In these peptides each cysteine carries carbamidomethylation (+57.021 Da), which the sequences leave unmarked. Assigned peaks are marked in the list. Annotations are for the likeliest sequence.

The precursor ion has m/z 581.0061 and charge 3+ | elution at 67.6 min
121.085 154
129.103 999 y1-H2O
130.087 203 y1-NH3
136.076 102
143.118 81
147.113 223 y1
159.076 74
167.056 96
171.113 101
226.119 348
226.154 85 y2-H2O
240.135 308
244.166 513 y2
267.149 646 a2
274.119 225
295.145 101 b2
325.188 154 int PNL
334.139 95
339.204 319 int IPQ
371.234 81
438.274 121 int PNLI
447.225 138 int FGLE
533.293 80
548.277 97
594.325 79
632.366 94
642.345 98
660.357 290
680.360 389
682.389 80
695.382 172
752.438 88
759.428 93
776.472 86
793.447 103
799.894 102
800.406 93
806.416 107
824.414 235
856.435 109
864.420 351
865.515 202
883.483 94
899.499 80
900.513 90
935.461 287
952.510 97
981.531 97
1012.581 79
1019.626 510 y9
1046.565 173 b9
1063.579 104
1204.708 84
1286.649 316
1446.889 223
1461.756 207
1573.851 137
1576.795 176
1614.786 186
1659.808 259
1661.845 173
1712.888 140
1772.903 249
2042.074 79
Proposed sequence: FFGLEKPNLIPQIPK
Match probability: 90%
Molecular formula: C85H133N19O20
Theoretical neutral mass: 1739.9974 Da
Precursor mass error: -0.5 ppm
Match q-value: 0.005
From protein: Translation initiation factor eIF5 (TIF5, A0A1D8PNF5)
Organism: Candida albicans
Precursor neutral mass: 1739.996 Da
Order not shown by the fragments: G3-K6, P7-L9, I10-I13

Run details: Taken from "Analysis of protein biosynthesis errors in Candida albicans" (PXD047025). In terms of species, the sample is from Candida albicans. The sample: strain: T0; genotype: wild type; material: cells; medium: YPD; time: exponential phase (OD 1.0-1.5). Digestion was done with trypsin. Acquisition was done on Q Exactive.